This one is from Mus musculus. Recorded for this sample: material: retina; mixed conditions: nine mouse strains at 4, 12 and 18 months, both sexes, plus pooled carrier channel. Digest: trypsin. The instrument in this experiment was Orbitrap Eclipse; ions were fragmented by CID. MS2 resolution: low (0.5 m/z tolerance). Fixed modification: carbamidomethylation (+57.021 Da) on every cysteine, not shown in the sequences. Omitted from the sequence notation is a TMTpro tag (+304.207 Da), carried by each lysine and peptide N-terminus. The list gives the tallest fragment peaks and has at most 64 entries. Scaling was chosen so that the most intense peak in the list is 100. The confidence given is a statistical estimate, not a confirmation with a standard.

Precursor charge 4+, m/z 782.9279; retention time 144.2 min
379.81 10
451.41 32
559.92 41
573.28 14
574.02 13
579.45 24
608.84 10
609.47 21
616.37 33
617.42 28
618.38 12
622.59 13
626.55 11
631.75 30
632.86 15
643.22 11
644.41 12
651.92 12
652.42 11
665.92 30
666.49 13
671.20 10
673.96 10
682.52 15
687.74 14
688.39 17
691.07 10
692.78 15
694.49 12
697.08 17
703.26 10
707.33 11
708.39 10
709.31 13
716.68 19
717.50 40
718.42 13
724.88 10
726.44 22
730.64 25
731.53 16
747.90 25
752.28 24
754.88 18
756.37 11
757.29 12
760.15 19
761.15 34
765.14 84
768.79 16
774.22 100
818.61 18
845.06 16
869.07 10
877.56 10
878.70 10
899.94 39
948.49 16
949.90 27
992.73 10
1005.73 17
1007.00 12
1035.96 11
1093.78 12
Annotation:
y1: 451.41
y2: 579.45
y3: 692.78
y13^2: 818.61
y14^2: 899.94
b6: 948.49
b7: 1005.73
b8^2: 559.92
b4-H2O: 717.50
y15^2 or y6: 949.90
b4-H2O M+1: 718.42
Top candidate: DGEENVGLIVYNGAMVDVGSLLQK (90%)
Modifications: only the fixed ones
Share of listed intensity explained: 23%
Organism: Mus musculus
Measured neutral mass: 3127.682 Da
Stretches of unproven order: D1-V6, I9-V10, N12-L21